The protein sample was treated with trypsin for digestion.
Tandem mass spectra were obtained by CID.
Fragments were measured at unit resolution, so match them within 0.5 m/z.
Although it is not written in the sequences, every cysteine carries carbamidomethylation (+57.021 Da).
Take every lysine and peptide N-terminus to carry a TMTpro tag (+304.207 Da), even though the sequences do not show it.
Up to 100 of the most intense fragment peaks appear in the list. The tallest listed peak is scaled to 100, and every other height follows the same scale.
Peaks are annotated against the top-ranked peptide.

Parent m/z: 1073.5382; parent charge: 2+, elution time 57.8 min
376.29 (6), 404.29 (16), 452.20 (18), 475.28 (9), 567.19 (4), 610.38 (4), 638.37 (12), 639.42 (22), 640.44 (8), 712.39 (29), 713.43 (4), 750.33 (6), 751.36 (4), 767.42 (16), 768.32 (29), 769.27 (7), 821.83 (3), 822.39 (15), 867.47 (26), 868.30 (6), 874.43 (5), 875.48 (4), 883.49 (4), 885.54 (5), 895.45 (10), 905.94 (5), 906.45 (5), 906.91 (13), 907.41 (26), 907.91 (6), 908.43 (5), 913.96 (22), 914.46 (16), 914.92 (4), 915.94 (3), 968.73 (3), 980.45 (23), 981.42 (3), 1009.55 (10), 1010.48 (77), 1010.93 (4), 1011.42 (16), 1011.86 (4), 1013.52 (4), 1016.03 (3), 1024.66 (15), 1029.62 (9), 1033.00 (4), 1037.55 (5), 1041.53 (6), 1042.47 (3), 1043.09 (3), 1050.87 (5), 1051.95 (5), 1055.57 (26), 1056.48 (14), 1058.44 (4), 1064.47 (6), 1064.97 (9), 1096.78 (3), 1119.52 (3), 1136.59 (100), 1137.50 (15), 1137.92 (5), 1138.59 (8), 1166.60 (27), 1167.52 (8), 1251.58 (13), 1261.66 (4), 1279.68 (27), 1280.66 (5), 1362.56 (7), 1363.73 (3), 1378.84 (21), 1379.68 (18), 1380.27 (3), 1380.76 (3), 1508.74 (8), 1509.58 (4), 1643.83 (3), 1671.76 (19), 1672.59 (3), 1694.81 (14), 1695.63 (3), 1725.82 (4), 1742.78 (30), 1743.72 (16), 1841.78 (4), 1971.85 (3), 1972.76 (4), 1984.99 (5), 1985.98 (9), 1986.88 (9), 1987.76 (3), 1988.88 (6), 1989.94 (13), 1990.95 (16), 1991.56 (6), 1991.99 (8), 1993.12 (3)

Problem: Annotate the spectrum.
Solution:
1136.59 → y10
1010.48 → b6
1742.78 → y15
768.32 → y6
1279.68 → b9
1166.60 → b8
867.47 → y7 or a5
980.45 → y8
1378.84 → b10
1671.76 → y14
1379.68 → y12
452.20 → y3
1743.72 → y15 iso1
404.29 → b1
767.42 → b4
1137.50 → y10 iso1
1694.81 → b13
1251.58 → y11
638.37 → b3
895.45 → b5
475.28 → b2
1167.52 → b8 iso1
1508.74 → y13
769.27 → y6 iso1
1362.56 → y12-NH3
750.33 → y6-H2O
376.29 → a1
1280.66 → b9 iso1
1261.66 → b9-H2O
1509.58 → y13 iso1
567.19 → y4
1972.76 → b15 iso1
1725.82 → y15-NH3
610.38 → a3
981.42 → y8 iso1
1119.52 → y10-NH3
1971.85 → b15
1695.63 → b13 iso1
1363.73 → y12-NH3 iso1
1672.59 → y14 iso1

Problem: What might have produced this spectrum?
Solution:
* VAYEQDGVIVSNDNYR, secure

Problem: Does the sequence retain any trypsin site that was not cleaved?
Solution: Missed sites: 0.